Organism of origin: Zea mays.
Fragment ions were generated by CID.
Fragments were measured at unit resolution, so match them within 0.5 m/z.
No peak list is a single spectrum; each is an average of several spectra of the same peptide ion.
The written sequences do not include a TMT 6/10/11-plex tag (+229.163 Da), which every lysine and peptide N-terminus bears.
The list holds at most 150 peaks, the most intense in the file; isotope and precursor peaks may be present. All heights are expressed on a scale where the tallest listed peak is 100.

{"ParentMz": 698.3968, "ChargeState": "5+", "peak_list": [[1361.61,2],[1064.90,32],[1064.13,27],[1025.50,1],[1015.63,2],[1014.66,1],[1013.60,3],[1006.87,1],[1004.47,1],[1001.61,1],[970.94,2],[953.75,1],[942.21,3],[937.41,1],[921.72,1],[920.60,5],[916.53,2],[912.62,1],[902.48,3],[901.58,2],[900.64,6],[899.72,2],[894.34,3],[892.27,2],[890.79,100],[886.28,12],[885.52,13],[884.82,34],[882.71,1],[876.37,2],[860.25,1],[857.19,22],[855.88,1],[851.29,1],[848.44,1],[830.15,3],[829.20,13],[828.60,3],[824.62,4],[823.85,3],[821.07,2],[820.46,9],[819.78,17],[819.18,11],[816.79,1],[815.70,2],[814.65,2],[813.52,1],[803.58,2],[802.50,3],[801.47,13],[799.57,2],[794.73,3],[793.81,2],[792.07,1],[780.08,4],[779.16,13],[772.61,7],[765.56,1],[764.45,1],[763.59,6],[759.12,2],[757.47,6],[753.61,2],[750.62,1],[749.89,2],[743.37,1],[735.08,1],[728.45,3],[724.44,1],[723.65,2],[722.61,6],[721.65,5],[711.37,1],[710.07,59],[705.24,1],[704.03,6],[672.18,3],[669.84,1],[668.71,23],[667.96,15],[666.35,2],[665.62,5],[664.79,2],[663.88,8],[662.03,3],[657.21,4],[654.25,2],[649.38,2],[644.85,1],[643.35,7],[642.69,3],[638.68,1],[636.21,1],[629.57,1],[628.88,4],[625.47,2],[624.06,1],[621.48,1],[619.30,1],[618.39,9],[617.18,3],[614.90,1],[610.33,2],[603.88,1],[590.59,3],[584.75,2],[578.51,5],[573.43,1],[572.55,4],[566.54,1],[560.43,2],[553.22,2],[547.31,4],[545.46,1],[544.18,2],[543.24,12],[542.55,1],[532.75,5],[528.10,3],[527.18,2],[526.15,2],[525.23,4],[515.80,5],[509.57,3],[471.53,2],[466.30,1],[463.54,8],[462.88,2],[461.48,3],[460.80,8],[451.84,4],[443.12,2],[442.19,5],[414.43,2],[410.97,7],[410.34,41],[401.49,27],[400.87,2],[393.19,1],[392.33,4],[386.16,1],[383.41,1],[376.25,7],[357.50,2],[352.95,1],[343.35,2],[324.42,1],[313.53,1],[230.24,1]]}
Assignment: ALNEHHVLLEGTLLKPNMVTPGSDSK, 99%
Formula: C146[13C]12H262N37[15N]3O45S
Calculated mass: 3486.9477 Da
Matched intensity: 44%
Protein: Fructose-bisphosphate aldolase, cytoplasmic isozyme (P08440)
Fragment matches: 890.79 b20 3+, 710.07 b15 3+, 410.34 y6 2+, 884.82 b20-H2O 3+, 857.19 b19 3+, 819.78 y6, 885.52 b14 2+, 829.20 b13 2+, 801.47 y6-H2O, 820.46 y19 3+ or b13-H2O 2+, 460.80 y7 2+, 463.54 y2, 722.61 y5, 578.51 y3, 665.62 y4, 920.60 y7, 794.73 b5, 802.50 y6-H2O isotope, 723.65 y5 isotope, 921.72 y7 isotope